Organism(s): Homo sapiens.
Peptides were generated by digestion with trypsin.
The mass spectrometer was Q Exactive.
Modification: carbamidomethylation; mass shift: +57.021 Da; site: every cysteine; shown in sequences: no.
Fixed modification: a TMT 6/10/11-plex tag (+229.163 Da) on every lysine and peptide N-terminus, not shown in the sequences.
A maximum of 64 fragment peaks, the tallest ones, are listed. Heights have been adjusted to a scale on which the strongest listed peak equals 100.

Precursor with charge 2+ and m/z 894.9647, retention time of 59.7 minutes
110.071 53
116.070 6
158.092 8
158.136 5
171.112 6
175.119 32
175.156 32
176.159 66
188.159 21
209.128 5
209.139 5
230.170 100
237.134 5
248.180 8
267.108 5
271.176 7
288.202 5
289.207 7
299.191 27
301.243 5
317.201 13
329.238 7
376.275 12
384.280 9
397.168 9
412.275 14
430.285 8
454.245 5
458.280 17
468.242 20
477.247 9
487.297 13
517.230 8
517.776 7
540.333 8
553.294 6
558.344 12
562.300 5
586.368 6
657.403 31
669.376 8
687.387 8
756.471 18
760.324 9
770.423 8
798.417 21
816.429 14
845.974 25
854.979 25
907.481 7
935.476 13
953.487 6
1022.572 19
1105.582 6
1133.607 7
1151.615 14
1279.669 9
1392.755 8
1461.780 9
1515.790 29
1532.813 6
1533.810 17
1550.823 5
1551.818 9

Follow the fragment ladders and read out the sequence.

Taking the precursor at m/z 894.9647 with its charge of 2+, we get a neutral mass of 1787.915 Da.

y ladder (C-terminus first), start = water + proton (19.018):
y1 175.119: +156.101 = R
y2 288.202: +113.083 = L/I
y4 487.297: +199.095 = a gap that fits A + Q (order open)
y5 586.368: +99.071 = V
y6 657.403: +71.035 = A
y7 756.471: +99.068 = V
y9 1022.572: +266.101 = a gap that fits E + H (order open)
y10 1151.615: +129.043 = E
y11 1279.669: +128.054 = Q
y12 1392.755: +113.086 = L/I
Intact peptide (MH+) less the final y ion: 396.17 = S(+79.97) with the terminal +229.16

Together the steps give S(+79.97)LQE[266.101 Da]VAV[199.095 Da]LR, with each open stretch written as its mass. I and L are not distinguished.

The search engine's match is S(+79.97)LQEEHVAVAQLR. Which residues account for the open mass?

- EH: calculated 266.102, observed 266.101
- AQ: calculated 199.096, observed 199.095
Whole peptide: calculated 1787.913 Da, measured 1787.915.

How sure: 0.99
Fragment ions: 175.12 (y1) | 288.20 (y2) | 487.30 (y4) | 586.37 (y5) | 657.40 (y6) | 756.47 (y7) | 1022.57 (y9) | 1151.62 (y10) | 1279.67 (y11) | 1392.76 (y12) | 397.17 (b1) | 517.23 (b6²⁺) | 158.09 (y1-NH3) | 271.18 (y2-NH3) | 1133.61 (y10-H2O) | 412.28 (b2-H3PO4) | 540.33 (b3-H3PO4) | 669.38 (b4-H3PO4) | 798.42 (b5-H3PO4) | 935.48 (b6-H3PO4) | 468.24 (b6-H3PO4²⁺) | 517.78 (b7-H3PO4²⁺) | 1105.58 (b8-H3PO4) | 553.29 (b8-H3PO4²⁺) | 845.97 (p-H3PO4²⁺) | 171.11 (int(VA)) | 209.14 (int(HV-CO)) | 237.13 (int(HV)) | 267.11 (int(EH)) | 110.07 (imm H) | 230.17 (cleaved tag)